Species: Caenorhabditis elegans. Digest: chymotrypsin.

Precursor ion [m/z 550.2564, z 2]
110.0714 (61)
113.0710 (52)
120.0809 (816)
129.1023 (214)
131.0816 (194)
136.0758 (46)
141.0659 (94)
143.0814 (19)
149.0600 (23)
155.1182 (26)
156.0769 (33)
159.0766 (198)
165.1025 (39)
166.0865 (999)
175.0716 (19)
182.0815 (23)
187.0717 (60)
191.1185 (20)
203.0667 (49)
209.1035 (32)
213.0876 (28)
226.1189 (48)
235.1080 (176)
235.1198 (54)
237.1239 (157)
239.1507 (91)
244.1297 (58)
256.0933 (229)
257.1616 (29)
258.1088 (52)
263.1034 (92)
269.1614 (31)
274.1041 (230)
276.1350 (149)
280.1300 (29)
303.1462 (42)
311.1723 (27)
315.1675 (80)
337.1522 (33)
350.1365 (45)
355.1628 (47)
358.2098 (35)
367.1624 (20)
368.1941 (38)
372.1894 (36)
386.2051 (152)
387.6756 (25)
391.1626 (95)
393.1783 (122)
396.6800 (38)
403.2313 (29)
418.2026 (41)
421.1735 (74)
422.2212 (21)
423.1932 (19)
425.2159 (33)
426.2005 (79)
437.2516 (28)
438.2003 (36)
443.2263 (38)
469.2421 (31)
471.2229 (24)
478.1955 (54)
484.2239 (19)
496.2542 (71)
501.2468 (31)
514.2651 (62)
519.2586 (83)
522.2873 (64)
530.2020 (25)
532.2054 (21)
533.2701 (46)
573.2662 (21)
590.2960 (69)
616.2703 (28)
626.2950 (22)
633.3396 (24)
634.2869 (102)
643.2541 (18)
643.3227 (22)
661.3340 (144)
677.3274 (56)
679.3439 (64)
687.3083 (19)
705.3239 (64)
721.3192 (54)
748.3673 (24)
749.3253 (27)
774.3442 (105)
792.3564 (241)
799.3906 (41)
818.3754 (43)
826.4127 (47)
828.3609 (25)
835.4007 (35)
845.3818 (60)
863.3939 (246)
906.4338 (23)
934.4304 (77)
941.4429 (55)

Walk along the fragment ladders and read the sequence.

The precursor, m/z 550.2564 with charge state 2+, has neutral mass 1098.498 Da.

The y series goes from the C-terminus, and its starting value is water plus a proton (19.018):
y1 166.0865: +147.0687 = F
y2 237.1239: +71.0374 = A
y(n) 423.1932: +186.0693 = possibly W, or A + D, or E + G
y(n) 679.3439: +256.1507 = possibly K + Q
y(n) 826.4127: +147.0688 = F
y(n) 941.4429: +115.0302 = D
Gap from the last y ion to MH+: 158.06 = possibly A + S, or G + T

We read the b series from the N-terminus, starting from a proton (1.007):
b2 159.0766: +158.0693 = possibly A + S, or G + T
b3 274.1041: +115.0275 = D
b4 421.1735: +147.0694 = F
b6 677.3274: +256.1539 = possibly K + Q
b7 792.3564: +115.0290 = D
b8 863.3939: +71.0375 = A
b9 934.4304: +71.0365 = A
The gap from the last b ion to the whole peptide (MH+, less water) is 147.06, which corresponds to F

Sequence with mass gaps: [158.0693 Da]DF[256.1539 Da]DAAF.

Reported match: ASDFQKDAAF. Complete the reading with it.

158.0693 Da is AS, whose residues add up to 158.069.
256.1539 Da is QK, whose residues add up to 256.154.
Whole peptide: calculated 1098.498 Da, measured 1098.498.

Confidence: 99%
Fragment matches: 120.0809 Imm-F; 131.0816 a2; 141.0659 b2-H2O; 143.0814 AA internal; 159.0766 b2; 166.0865 y1; 175.0716 SD-CO internal; 187.0717 DA internal; 203.0667 SD internal; 235.1080 DF-CO internal; 237.1239 y2; 244.1297 KD internal; 256.0933 b3-H2O; 257.1616 QK internal; 258.1088 DAA internal; 263.1034 DF internal; 274.1041 b3; 276.1350 FQ internal; 315.1675 KDA internal; 350.1365 SDF internal; 372.1894 QKD internal; 386.2051 KDAA internal; 387.6756 b7-H2O++; 391.1626 DFQ internal; 393.1783 a4; 396.6800 b7++; 421.1735 b4; 423.1932 y4; 443.2263 QKDA internal; 471.2229 y8++; 478.1955 SDFQ internal; 519.2586 DFQK internal; 532.2054 b5-NH3; 533.2701 y5-H2O; 661.3340 y6-H2O; 677.3274 b6; 679.3439 y6; 774.3442 b7-H2O; 792.3564 b7; 826.4127 y7; 835.4007 a8; 845.3818 b8-H2O; 863.3939 b8; 906.4338 a9; 934.4304 b9; 941.4429 y8